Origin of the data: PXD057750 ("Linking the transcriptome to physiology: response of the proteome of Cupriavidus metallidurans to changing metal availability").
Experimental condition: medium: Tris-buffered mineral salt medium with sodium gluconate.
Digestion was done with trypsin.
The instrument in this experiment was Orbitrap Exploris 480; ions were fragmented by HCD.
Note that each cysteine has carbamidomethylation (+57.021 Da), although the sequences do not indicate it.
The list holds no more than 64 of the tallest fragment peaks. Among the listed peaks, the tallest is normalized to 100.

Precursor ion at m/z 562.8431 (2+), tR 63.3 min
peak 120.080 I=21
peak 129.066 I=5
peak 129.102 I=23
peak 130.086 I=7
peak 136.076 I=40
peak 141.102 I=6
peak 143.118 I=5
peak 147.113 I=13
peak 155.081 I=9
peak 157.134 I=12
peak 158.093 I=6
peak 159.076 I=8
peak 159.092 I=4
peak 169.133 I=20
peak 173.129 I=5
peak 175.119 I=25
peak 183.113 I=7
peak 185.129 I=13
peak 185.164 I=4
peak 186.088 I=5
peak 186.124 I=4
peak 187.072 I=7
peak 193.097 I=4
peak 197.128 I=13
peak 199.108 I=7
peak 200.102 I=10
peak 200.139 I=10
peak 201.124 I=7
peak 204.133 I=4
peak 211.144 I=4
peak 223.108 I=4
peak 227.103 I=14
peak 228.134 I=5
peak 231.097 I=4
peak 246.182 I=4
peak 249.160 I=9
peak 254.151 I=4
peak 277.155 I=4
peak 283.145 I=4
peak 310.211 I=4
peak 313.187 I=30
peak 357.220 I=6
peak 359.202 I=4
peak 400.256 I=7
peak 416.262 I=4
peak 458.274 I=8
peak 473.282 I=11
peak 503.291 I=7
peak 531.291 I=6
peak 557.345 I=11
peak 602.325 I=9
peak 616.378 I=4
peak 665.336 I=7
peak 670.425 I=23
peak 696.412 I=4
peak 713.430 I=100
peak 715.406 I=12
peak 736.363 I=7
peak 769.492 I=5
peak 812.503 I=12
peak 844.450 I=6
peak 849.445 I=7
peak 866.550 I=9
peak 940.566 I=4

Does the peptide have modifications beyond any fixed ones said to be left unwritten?
Modifications to report: none.

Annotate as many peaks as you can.
175.119 is y1, 503.291 is y5, 616.378 is y6, 713.430 is y7, 357.220 is y7(2+), 812.503 is y8, 940.566 is y9, 185.129 is b2, 313.187 is b3, 158.093 is y1-17, 696.412 is y7-17, 157.134 is a2, 310.211 is VPL internal

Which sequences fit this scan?
1. LAQVPLGATVR, 0.99
Likely also present: EEPVLVVPSR, charge 2, m/z 562.82; its peaks: 359.202 is y3, 458.274 is y4, 557.345 is y5, 670.425 is y6, 769.492 is y7, 866.550 is y8